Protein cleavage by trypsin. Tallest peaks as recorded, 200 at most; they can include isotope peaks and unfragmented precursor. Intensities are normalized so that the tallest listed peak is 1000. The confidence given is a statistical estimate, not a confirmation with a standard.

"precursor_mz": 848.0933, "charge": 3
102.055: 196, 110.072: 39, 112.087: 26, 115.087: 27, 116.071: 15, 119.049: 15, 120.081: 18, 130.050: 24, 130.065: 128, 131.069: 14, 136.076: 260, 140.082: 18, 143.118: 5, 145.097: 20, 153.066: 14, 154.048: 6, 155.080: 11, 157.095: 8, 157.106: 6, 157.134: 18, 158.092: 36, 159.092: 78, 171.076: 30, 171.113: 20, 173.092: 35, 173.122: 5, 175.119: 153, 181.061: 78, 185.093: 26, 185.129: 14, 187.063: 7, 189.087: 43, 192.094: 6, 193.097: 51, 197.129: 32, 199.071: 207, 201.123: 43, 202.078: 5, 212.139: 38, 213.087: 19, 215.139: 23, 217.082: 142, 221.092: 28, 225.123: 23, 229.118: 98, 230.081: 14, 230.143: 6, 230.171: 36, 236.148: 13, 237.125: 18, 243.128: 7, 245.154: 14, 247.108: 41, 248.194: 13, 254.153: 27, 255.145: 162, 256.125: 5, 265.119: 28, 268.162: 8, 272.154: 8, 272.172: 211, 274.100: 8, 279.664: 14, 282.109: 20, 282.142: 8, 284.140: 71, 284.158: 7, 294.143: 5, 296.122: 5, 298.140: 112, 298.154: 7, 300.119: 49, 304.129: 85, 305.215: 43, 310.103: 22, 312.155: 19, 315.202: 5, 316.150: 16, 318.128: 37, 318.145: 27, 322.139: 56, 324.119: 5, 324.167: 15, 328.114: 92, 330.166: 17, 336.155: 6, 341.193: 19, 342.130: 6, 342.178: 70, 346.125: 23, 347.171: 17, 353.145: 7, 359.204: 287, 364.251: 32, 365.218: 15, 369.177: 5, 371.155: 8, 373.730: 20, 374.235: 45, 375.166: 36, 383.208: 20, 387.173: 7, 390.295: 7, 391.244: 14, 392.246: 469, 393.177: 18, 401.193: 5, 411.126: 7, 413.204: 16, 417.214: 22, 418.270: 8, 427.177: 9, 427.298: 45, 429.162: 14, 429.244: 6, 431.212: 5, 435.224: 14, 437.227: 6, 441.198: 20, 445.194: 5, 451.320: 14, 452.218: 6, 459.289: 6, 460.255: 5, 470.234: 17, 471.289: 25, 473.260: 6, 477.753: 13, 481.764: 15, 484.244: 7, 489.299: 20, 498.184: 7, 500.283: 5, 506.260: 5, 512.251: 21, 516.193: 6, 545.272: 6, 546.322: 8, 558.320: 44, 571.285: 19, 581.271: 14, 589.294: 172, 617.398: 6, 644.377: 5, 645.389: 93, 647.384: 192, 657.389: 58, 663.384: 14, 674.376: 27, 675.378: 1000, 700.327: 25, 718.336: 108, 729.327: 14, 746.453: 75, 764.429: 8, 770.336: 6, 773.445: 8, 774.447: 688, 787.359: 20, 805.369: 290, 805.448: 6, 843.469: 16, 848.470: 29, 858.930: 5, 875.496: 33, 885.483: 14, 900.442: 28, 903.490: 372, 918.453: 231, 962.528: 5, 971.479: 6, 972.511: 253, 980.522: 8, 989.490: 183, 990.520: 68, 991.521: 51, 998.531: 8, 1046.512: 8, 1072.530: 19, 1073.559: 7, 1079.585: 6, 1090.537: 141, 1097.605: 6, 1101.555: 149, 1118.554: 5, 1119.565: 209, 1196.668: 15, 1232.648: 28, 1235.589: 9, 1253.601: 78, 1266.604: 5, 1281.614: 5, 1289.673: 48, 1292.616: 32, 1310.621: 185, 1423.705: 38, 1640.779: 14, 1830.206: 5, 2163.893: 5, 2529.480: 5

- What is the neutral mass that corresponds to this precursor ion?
  2541.258 Da, from (m/z − 1.00728) × 3.

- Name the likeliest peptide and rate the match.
  [+304.2071]-SPWVESEIGYTALSETESPR
ID confidence: secure

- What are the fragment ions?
  175.119: y1, 272.172: y2, 359.204: y3, 589.294: y5, 718.336: y6, 805.369: y7, 918.453: y8, 989.490: y9, 1090.537: y10, 1253.601: y11, 1310.621: y12, 1423.705: y13, 392.246: b1, 489.299: b2, 675.378: b3, 774.447: b4, 903.490: b5, 990.520: b6, 1119.565: b7, 1232.648: b8, 1289.673: b9, 158.092: y1-17, 255.145: y2-17, 341.193: y3-18, 342.178: y3-17, 470.234: y4-18, 571.285: y5-18, 700.327: y6-18, 787.359: y7-18, 900.442: y8-18, 971.479: y9-18, 1072.530: y10-18, 1235.589: y11-18, 1292.616: y12-18, 471.289: b2-18, 885.483: b5-18, 972.511: b6-18, 1101.555: b7-18, 364.251: a1, 647.384: a3, 746.453: a4, 875.496: a5, 962.528: a6, 143.118: IG-28 internal, 145.097: TA-28 internal, 155.080: TA-18 internal, 157.134: AL-28 internal, 171.113: IG internal, 173.092: TA internal, 185.093: SP internal, 185.129: AL internal, 189.087: ES-28 internal, 193.097: GY-28 internal, 199.071: ES-18 internal, 201.123: LS internal, 217.082: ES internal, 221.092: GY internal, 229.118: VE internal, 237.125: YT-28 internal, 247.108: YT-18 internal, 265.119: YT internal, 284.140: PW internal, 298.140: VES-18 internal, 300.119: SET-18 internal, 304.129: GYT-18 internal, 312.155: SEI-18 internal, 316.150: VES internal, 318.128: SET internal, 318.145: YTA-18 internal, 322.139: GYT internal, 328.114: ESE-18 internal, 330.166: SEI internal, 336.155: YTA internal, 346.125: ESE internal, 383.208: PWV internal, 393.177: GYTA internal, 431.212: LSET internal, 435.224: IGYT internal, 445.194: VESE internal, 512.251: PWVE internal, 102.055: imm(E), 112.087: imm(R-17), 136.076: imm(Y), 159.092: imm(W), 305.215: tag ion, 991.521: b6+i

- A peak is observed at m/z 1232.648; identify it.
  What appears at m/z 1232.648 is b8, namely the first 8 residues (SPWVESEI), charge 1+.